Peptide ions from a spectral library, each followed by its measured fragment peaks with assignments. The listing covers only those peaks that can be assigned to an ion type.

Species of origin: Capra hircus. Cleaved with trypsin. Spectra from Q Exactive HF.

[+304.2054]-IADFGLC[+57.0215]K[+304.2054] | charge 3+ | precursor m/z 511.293
133.043 33 Imm-C(cam)
305.209 30 intact tag
306.176 15 y2^2+
390.299 13 a1
418.293 59 b1
451.315 54 y1
489.327 21 b2
594.322 4 y2-NH3
604.357 100 b3
611.346 39 y2
751.426 11 b4
781.453 6 y4
808.446 38 b5
Certainty: 0.99

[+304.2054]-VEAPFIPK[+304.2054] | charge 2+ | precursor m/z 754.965
305.210 30 intact tag
404.276 49 b1
451.317 23 y1
505.321 9 a2
533.317 58 b2
548.367 100 y2
576.364 8 a3
604.357 34 b3
820.489 16 a5
848.482 28 b5
905.584 9 y5
961.564 9 b6
Certainty: 0.95

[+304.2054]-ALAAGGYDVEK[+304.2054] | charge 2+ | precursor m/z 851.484
136.076 9 Imm-Y
305.209 20 intact tag
348.252 10 a1
376.247 100 b1
393.140 7 internal-GGYD
451.315 28 y1
461.336 13 a2
489.331 42 b2
532.374 6 a3
560.368 39 b3
562.349 3 y2-H2O
580.356 12 y2
603.412 3 a4
631.407 19 b4
679.424 14 y3
688.428 8 b5
727.428 2 b6-H2O
745.448 12 b6
794.452 4 y4
880.510 5 a7
908.503 5 b7
1023.537 26 b8
1071.553 7 y7
1122.598 4 b9
1142.592 6 y8
1213.641 6 y9
1251.648 5 b10
1326.720 4 y10
Certainty: 0.99

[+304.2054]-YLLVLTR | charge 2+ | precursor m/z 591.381
136.076 68 Imm-Y
158.093 32 y1-NH3
175.120 100 y1
259.141 25 y2-NH3
326.243 21 internal-LLV
440.276 31 a1
468.274 43 b1
488.322 28 y4
581.357 62 b2
601.408 22 y5
694.437 56 b3
714.487 62 y6
793.513 26 b4
Certainty: 0.95

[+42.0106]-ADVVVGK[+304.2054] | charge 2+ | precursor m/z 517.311
229.082 55 b2
300.156 57 a3
305.210 21 intact tag
328.151 100 b3
451.314 30 y1
508.335 62 y2
607.407 44 y3
Certainty: 0.98

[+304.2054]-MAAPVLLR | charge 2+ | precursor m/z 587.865
158.092 14 y1-NH3
175.119 100 y1
268.166 11 internal-APV
271.178 18 y2-NH3
305.209 18 intact tag
310.213 31 internal-PVL
384.260 20 y3-NH3
401.286 10 y3
408.257 13 a1
436.248 43 b1
507.285 36 b2
578.323 65 b3
580.385 23 y5-NH3
597.409 41 y5
668.444 34 y6
739.482 67 y7
774.444 31 b5
Certainty: 0.99